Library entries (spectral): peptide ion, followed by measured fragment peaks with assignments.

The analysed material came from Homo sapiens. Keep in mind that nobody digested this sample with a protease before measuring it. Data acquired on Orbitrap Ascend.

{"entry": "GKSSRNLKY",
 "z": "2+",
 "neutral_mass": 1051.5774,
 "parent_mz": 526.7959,
 "mz_values": [110.072,120.081,129.102,136.076,159.113,159.364,165.054,169.098,169.823,182.081,186.124,310.177,358.213,367.868,375.604,392.715,408.148,427.256,428.754,450.200,451.733,476.207,494.274,509.196,518.289,686.396,715.424,743.416,780.433,796.374,867.473,871.513,888.830,889.522,1034.567,1052.594],
 "intensity_values": [1,2,23,2,3,1,1,1,1,2,7,3,2,1,1,1,1,2,2,2,1,1,3,2,3,14,4,9,2,2,16,34,1,10,13,100],
 "annotation": ["","","","immonium Y","","","","b2-NH3","","y1","b2","y2","","","","","","b8-H2O^2+","","","","","","","precursor-NH3^2+","","a7","b7","y6","","y7","b8","","","","precursor"]}
Chance of being right: 99%

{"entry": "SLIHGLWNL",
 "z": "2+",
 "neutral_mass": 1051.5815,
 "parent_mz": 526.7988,
 "mz_values": [110.071,120.081,129.102,130.065,132.102,135.036,136.076,159.092,166.087,173.129,187.087,187.108,187.144,197.129,199.181,200.140,201.124,212.092,215.139,229.118,233.150,243.134,246.146,249.160,251.150,265.164,284.103,308.171,390.233,404.229,423.272,430.228,438.741,451.268,475.183,504.289,508.287,593.317,593.378,603.363,609.280,621.372,621.432,673.367,675.376,677.348,694.370,706.399,721.379,722.370,736.410,755.486,763.461,779.457,789.443,792.438,807.454,819.482,903.498,905.484,921.497,922.480,953.432,1157.572],
 "intensity_values": [4,11,5,17,22,4,13,18,8,33,7,4,5,5,4,7,10,8,9,11,16,25,13,6,4,5,6,6,9,5,7,4,7,11,5,6,17,7,16,4,10,57,5,4,6,5,5,19,7,7,4,4,4,7,8,16,41,14,4,5,39,100,7,6],
 "annotation": ["immonium H","","","","y1","","","immonium W","","a2","","","","","","","b2","","","y2-NH3","","","y2","","","","","internal IHG","","b7^2+","a4","","","b4","","","b5","","a6","b6-H2O","","b6","","","","","","","","y6-NH3","","","","a7","b7-H2O","","b7","","","","b8","","",""]}
Chance of being right: 99%